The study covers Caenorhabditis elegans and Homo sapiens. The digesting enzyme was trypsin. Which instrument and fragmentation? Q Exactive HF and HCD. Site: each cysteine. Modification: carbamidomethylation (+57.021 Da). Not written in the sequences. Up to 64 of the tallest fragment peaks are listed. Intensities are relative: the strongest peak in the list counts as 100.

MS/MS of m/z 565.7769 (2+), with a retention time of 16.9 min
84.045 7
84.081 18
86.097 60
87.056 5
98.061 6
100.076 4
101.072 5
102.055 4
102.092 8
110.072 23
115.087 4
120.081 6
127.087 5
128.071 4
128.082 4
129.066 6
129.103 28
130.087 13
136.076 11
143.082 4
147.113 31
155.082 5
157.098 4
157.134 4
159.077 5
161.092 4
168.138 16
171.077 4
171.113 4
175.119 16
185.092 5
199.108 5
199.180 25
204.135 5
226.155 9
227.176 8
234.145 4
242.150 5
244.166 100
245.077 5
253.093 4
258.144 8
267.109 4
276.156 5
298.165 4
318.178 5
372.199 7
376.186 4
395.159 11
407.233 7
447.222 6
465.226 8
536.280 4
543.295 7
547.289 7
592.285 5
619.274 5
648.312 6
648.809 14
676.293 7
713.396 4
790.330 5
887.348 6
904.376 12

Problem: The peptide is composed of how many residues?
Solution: Length: 11 residues.

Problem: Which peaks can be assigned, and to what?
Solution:
y1+ +K: 147.11
y2+ +G: 204.14
y3+ +N: 318.18
y4+ +E: 447.22
y6+ +GD: 619.27
y7+ +G: 676.29
y8+ +N: 790.33
y9+ +N: 904.38
b2+ +IL: 227.18
y1-H2O+: 129.10
y1-NH3+: 130.09
y9-NH3+: 887.35
a2+: 199.18
imm(E-H2O): 84.05
imm(K-NH3): 84.08
imm(L/I): 86.10
imm(N): 87.06
imm(E): 102.06

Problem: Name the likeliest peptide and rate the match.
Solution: ILNNGGDENGK - 99%

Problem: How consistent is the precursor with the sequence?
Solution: The error is +2.5 ppm, given a calculated m/z of 565.7755.